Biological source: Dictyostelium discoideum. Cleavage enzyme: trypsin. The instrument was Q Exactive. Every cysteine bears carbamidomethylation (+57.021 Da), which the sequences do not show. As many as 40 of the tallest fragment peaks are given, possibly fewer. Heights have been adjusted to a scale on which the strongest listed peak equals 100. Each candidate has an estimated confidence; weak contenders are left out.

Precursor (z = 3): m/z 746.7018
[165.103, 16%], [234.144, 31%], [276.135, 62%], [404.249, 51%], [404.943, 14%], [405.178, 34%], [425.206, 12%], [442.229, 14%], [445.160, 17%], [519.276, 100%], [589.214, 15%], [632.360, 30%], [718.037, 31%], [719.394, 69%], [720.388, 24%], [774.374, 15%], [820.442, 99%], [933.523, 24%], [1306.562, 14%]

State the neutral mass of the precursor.
The m/z less the proton mass (1.00728), all multiplied by 3, is 2237.084 Da.

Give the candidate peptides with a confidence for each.
#1 FQELAQGSTNNDLTSIN[+0.9840]GLSK (0.99)

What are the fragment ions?
  234.144 y2
  404.249 y4
  519.276 y5
  632.360 y6
  719.394 y7
  820.442 y8
  933.523 y9
  276.135 b2
  405.178 b3
  774.374 b7
  442.229 int(QELA)

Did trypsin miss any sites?
Count: 0.